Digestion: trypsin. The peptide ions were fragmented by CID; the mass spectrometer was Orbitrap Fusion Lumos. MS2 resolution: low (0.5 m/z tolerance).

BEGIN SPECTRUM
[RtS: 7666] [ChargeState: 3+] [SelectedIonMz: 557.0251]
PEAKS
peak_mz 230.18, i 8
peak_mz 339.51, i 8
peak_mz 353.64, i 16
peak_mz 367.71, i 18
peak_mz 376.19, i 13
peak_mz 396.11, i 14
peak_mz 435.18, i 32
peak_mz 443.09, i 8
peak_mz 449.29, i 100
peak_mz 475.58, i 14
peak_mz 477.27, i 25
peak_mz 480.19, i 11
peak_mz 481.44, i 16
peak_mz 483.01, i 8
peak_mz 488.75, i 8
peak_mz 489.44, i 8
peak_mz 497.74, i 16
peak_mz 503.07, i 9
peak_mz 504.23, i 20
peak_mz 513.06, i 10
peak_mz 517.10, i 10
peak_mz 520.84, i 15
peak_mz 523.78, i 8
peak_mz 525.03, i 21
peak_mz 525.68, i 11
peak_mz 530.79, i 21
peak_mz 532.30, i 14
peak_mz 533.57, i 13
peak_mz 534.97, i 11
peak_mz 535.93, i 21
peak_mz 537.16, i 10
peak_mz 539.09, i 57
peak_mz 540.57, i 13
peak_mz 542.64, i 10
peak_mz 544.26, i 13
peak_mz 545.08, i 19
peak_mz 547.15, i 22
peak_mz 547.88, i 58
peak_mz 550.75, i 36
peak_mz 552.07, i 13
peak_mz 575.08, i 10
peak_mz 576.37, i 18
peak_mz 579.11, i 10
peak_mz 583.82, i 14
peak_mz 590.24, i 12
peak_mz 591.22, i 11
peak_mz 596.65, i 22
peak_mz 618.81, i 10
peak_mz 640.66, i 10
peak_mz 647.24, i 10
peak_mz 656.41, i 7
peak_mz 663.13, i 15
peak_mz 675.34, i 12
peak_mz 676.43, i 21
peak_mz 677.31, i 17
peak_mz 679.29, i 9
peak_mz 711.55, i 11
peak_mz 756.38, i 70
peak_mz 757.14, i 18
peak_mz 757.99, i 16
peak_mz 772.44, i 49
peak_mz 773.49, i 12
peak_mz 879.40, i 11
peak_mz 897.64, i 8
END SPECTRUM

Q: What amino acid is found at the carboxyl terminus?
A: K = lysine.

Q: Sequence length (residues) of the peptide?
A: Peptide length = 8 residues.

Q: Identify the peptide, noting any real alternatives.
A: (tmt)-K(tmt)FYPVVTK(tmt)
Confidence in the match: near certain, 99%

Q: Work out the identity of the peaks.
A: 367.71 b2^2, 376.19 y1, 449.29 b3^2, 477.27 y2, 497.74 b4^2, 576.37 y3, 675.34 y4, 772.44 y5, 773.49 y5 isotope, 897.64 b3

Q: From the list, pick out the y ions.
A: y1, y2, y3, y4 and y5.

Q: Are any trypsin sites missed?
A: Yes, 1: after K1.

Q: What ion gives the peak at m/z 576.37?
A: At m/z 576.37 the ion is y3, which denotes the last 3 residues (VTK), charge 1+.